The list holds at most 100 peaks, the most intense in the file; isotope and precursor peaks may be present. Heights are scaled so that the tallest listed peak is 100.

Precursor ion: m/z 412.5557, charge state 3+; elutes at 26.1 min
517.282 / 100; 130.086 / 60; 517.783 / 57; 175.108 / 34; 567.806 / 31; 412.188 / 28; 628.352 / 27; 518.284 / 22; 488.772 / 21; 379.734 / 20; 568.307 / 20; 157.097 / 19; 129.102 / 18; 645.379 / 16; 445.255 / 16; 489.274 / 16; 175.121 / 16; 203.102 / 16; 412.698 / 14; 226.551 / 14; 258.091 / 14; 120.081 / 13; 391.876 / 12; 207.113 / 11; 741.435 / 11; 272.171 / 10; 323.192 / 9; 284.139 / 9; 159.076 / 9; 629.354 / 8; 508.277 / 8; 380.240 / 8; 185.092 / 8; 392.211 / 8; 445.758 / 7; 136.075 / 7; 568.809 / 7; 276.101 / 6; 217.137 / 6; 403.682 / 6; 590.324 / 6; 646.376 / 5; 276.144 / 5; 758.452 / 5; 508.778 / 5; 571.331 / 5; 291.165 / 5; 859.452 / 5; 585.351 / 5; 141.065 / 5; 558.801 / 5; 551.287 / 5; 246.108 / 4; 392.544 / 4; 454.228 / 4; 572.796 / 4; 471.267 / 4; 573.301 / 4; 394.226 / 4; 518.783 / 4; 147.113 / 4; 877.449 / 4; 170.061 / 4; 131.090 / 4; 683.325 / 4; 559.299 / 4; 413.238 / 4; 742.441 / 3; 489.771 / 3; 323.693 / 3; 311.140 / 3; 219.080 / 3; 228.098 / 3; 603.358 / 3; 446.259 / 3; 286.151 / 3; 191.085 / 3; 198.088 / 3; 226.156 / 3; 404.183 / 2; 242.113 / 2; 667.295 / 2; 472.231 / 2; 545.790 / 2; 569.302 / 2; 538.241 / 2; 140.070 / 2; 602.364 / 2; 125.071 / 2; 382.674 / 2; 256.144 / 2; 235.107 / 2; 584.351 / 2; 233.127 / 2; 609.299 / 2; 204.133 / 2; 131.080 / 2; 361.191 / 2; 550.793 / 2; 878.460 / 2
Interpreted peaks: 175.121 y1+, 645.379 y6+, 323.192 y6++, 379.734 y7++, 445.255 y8++, 488.772 y9++, 517.282 y10++, 567.806 y11++, 203.102 b2+, 571.331 y5-NH3+, 628.352 y6-NH3+, 741.435 y7-NH3+, 508.277 y10-H2O++, 558.801 y11-H2O++, 185.092 b2-H2O+, 242.113 b3-H2O+, 175.108 a2+, 131.080 int. TG-CO, 141.065 int. TG-H2O, 159.076 int. TG, 191.085 int. SM-CO, 219.080 int. SM, 228.098 int. TGS-H2O, 246.108 int. TGS, 258.091 int. GSM-H2O, 276.101 int. GSM, 323.693 y6++ iso1, 380.240 y7++ iso1, 445.758 y8++ iso1, 446.259 y8++ iso2, 489.274 y9++ iso1, 489.771 y9++ iso2, 508.778 y10-H2O++ iso1, 517.783 y10++ iso1, 518.284 y10++ iso2, 518.783 y10++ iso3, 559.299 y11-H2O++ iso1, 568.307 y11++ iso1, 568.809 y11++ iso2, 629.354 y6-NH3+ iso1, 742.441 y7-NH3+ iso1
ID: TTGSMIGGSLRR (confidence 0.99)
Modifications: none | Formula: C49H90N18O17S | Calculated mass: 1234.6452 Da | Error: +0.1 ppm | Source protein: O-glycosyl hydrolase (Ferpe_0453, H9UAQ0) | Organism: Fervidobacterium pennivorans | Residues the ladder does not order: G7-R11
Probable co-eluting peptide: WREPNPYSGK (3+), giving 147.113 y1+, 204.133 y2+, 291.165 y3+, 454.228 y4+, 472.231 b3+, 683.325 b5+

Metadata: The sample derives from Fervidobacterium pennivorans DSM 9078. Conditions of this sample: strain: DSM 9078; genome: CP003260. The digestion used trypsin. Recorded on Orbitrap Exploris 480.